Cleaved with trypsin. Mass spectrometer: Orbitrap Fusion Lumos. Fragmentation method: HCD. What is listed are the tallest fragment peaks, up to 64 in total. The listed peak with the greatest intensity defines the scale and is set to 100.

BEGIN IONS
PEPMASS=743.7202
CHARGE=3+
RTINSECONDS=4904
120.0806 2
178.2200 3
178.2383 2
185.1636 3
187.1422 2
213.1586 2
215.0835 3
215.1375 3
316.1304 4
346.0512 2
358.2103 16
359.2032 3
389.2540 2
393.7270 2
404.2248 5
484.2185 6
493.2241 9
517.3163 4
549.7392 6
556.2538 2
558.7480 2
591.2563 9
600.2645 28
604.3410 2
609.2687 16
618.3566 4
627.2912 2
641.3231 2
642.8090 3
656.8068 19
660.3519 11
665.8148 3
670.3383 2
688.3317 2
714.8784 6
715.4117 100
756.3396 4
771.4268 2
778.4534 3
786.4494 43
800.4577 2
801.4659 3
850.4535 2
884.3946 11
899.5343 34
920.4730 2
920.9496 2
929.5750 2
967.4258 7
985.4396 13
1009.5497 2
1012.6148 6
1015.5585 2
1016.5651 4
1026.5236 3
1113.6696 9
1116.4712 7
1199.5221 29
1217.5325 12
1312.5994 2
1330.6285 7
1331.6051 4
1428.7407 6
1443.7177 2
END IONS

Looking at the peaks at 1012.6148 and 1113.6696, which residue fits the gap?
With a residue mass of 101.0477, threonine (T) matches the gap of 101.0548.

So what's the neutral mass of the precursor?
By the relation M = (m/z − 1.00728) × 3, M is 2228.139 Da.

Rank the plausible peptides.
LPQGC[+57.0215]AEQTMTLLAPTLAASR
Posterior probability: 95%

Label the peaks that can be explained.
int. TL 215.1375
y7^2 358.2103
y8^2 393.7270
y4 404.2248
y5 517.3163
b5 556.2538
y6 618.3566
b6 627.2912
y7 715.4117
b7 756.3396
y8 786.4494
b8 884.3946
y9 899.5343
b9-18 967.4258
b9 985.4396
y10 1012.6148
y11 1113.6696
b10 1116.4712
b11-18 1199.5221
b11 1217.5325
b12-18 1312.5994
b12 1330.6285
b13 1443.7177

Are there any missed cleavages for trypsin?
Zero missed sites.

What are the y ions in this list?
y4, y5, y6, y7, y8, y9, y10 and y11.